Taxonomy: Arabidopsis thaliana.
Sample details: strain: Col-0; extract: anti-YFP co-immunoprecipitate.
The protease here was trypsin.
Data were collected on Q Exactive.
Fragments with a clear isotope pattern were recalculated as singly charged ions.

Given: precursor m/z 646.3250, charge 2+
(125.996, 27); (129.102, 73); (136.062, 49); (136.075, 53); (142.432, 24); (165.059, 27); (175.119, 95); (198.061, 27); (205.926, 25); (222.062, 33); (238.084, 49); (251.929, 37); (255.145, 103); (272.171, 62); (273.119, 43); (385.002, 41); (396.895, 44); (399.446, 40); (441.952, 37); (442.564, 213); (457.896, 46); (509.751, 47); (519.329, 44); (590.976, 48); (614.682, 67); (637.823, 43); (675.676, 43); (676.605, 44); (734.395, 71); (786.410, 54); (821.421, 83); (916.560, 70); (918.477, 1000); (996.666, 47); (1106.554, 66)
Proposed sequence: ANSTPSFAVQGGR
Conf.: near certain
PTMs: none
Elemental formula: C54H86N18O19
Share of listed intensity explained: 47%
Backbone bonds with an ion: 6 of 12
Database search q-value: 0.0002
Neutral mass: 1290.635 Da
Annotated peaks:
(125.996, 27) [none]; (129.102, 73) [none]; (136.062, 49) [none]; (136.075, 53) [none]; (142.432, 24) [none]; (165.059, 27) [none]; (175.119, 95) [y1]; (198.061, 27) [none]; (205.926, 25) [none]; (222.062, 33) [none]; (238.084, 49) [none]; (251.929, 37) [none]; (255.145, 103) [none]; (272.171, 62) [none]; (273.119, 43) [b3]; (385.002, 41) [none]; (396.895, 44) [none]; (399.446, 40) [none]; (441.952, 37) [none]; (442.564, 213) [none]; (457.896, 46) [none]; (509.751, 47) [none]; (519.329, 44) [none]; (590.976, 48) [none]; (614.682, 67) [none]; (637.823, 43) [none]; (675.676, 43) [none]; (676.605, 44) [none]; (734.395, 71) [y7]; (786.410, 54) [none]; (821.421, 83) [y8]; (916.560, 70) [none]; (918.477, 1000) [y9]; (996.666, 47) [none]; (1106.554, 66) [y11]